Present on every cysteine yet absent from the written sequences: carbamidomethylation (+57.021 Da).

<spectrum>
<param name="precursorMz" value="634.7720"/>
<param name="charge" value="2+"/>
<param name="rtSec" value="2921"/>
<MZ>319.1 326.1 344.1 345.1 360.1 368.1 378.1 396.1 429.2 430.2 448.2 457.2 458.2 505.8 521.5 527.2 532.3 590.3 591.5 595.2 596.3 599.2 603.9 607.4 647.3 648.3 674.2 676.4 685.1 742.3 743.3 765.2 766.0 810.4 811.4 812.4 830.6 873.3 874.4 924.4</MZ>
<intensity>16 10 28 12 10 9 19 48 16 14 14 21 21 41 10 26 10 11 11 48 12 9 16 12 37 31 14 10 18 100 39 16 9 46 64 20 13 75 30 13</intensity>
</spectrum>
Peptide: [Formyl]-TEHMFFEGSR
Posterior probability: 0.60
Also possible: T[Formyl]EHMFFEGSR (prob. 0.30)
The site of the modification is ambiguous.
Precursor neutral mass: 1267.529 Da
Identified fragments for the first candidate: {"319.1": "y3", "448.2": "y4", "595.2": "y5", "742.3": "y6", "873.3": "y7", "505.8": "y8^2+", "396.1": "b3", "527.2": "b4", "674.2": "b5", "378.1": "b3-18", "368.1": "a3", "596.3": "y5 isotope", "743.3": "y6 isotope", "874.4": "y7 isotope"}

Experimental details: The sample is from Trypanosoma cruzi Dm28c. Sample details: strain: Dm28c; genotype: wild type. Peptides were produced with trypsin as the protease. These spectra were measured on LTQ Orbitrap XL ETD. Fragments were measured at unit resolution, so match them within 0.5 m/z.